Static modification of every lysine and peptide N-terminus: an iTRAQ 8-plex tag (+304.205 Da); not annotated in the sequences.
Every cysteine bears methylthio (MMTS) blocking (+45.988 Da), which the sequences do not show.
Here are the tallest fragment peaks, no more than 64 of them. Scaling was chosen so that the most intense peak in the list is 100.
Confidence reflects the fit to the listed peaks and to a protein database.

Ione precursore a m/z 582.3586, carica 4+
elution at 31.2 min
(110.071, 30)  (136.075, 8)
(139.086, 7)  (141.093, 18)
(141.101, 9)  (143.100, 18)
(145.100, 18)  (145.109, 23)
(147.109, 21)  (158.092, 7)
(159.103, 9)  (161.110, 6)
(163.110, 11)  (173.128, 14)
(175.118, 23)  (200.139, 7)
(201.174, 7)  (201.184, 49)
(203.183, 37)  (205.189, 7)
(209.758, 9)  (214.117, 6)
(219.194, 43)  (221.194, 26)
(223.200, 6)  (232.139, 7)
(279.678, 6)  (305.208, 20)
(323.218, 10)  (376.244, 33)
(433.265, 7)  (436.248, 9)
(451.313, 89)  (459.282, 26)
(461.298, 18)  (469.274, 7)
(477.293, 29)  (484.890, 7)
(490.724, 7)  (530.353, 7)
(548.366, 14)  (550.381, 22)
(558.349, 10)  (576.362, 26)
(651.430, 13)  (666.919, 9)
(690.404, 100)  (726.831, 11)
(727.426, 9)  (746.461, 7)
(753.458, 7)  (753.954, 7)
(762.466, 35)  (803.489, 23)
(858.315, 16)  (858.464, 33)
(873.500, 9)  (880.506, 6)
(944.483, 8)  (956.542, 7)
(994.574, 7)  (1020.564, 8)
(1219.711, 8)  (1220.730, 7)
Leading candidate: ATVNLPKGTGQTVK, probability 0.99
Precursor error: -4.1 ppm
Cleavages seen: 10 of 13
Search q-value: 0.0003
Fragment ions: 451.313 = y1, 550.381 = y2, 651.430 = y3, 469.274 = y6²⁺, 994.574 = y7, 762.466 = y9²⁺, 376.244 = b1, 477.293 = b2, 576.362 = b3, 690.404 = b4, 803.489 = b5, 666.919 = b7²⁺, 753.458 = y9-H2O²⁺, 753.954 = y9-NH3²⁺, 459.282 = b2-H2O, 558.349 = b3-H2O, 880.506 = b12-NH3²⁺, 548.366 = a3, 214.117 = int. VN, 530.353 = int. PK, 873.500 = int. PKGTGQ, 305.208 = tag ion

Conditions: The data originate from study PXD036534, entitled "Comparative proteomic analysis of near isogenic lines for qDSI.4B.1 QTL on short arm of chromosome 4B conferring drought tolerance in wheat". Species sampled: Triticum aestivum. Recorded for this sample: strain: near-isogenic line pair qDSI.4B.1-8; material: flag leaf; time: 7 days after anthesis; fraction: 8. The digesting enzyme was trypsin. The instrument used was Q Exactive HF.